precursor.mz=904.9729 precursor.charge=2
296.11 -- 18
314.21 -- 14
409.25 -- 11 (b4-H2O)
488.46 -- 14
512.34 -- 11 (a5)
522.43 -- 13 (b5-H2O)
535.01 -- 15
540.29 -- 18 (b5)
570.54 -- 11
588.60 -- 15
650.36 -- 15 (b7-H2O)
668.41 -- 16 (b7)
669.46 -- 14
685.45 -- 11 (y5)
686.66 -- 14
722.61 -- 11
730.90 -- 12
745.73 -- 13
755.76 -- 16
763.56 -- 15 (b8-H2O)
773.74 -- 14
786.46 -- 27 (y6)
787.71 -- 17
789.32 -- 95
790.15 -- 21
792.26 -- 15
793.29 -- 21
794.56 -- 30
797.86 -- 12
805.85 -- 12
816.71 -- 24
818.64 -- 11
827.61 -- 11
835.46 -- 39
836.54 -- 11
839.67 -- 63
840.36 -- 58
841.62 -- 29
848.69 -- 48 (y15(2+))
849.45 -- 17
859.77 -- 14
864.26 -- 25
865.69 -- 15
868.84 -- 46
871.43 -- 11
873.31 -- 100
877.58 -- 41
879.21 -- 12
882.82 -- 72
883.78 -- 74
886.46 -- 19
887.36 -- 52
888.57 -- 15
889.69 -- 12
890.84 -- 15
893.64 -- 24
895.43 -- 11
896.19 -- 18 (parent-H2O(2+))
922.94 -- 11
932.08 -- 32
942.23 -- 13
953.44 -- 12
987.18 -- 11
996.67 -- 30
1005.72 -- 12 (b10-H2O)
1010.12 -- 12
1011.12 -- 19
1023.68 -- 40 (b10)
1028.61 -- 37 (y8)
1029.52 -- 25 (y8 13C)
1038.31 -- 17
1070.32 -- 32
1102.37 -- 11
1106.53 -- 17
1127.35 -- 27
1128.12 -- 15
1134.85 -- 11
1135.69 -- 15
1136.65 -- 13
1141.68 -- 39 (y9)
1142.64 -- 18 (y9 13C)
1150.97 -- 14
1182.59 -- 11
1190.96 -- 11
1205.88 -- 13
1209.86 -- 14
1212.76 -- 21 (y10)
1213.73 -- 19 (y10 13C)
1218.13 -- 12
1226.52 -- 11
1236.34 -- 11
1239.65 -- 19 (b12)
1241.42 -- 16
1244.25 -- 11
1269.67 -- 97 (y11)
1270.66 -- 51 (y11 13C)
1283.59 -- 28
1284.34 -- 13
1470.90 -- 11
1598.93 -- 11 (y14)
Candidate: IPESIGALELTDYM[+15.9949]LK - confident
Theoretical neutral mass: 1807.9278 Da; Error: +1.9 ppm; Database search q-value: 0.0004; Protein's organism: Clostridioides difficile

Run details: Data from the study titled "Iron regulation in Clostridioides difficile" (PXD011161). Sample organism: Clostridioides difficile 050-P50-2011. Sample details: material: cells (cytoplasmic proteome); genotype: wild type; treatment: high iron; dose: 15 µM iron; time: exponential growth phase; medium: Clostridium difficile minimal medium (CDMM). For digestion, trypsin was used. The mass spectrometer used was LTQ Orbitrap Elite, with CID as the fragmentation method. Fragment m/z values are accurate only to about 0.5.